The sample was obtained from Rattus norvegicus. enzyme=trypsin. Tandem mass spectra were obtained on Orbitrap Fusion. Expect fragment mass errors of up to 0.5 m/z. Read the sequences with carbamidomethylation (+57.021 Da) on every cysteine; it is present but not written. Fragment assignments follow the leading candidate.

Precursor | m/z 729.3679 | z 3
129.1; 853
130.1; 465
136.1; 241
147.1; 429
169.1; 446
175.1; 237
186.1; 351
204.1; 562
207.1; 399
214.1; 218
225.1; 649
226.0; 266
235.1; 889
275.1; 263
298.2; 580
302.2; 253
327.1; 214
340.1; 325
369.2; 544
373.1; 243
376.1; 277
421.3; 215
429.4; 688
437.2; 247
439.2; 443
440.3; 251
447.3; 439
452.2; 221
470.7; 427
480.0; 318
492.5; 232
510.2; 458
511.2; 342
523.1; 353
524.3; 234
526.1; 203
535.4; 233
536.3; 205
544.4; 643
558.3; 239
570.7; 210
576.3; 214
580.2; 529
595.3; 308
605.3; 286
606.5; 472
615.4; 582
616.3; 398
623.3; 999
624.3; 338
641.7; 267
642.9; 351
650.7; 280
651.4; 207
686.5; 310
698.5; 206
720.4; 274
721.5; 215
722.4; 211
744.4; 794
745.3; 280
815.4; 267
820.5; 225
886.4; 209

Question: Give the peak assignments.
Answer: [(623.3, "b6"), (129.1, "y1-H2O"), (744.4, "y8"), (429.4, "b8++"), (225.1, "b2"), (544.4, "b10++"), (204.1, "y2"), (580.2, "b11++"), (510.2, "b5"), (439.2, "b4"), (447.3, "y5"), (147.1, "y1"), (207.1, "b2-H2O"), (186.1, "y2-H2O"), (624.3, "b6 M+1"), (340.1, "b3"), (686.5, "b14++"), (605.3, "b6-H2O"), (650.7, "b13++"), (745.3, "y8 M+1"), (376.1, "y4"), (720.4, "b7"), (815.4, "y9"), (275.1, "y3"), (558.3, "y6-H2O"), (421.3, "b4-H2O"), (576.3, "y6"), (886.4, "y10")]

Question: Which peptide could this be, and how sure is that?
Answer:
1. HSDVALPHTEAAAAAPAEATAGK	almost certain, 99%

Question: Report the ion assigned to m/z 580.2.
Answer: The annotation at m/z 580.2 is b11++, which stands for the first 11 residues (HSDVALPHTEA), charge 2+.

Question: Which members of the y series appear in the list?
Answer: y1, y2, y3, y4, y5, y6, y8, y9 and y10.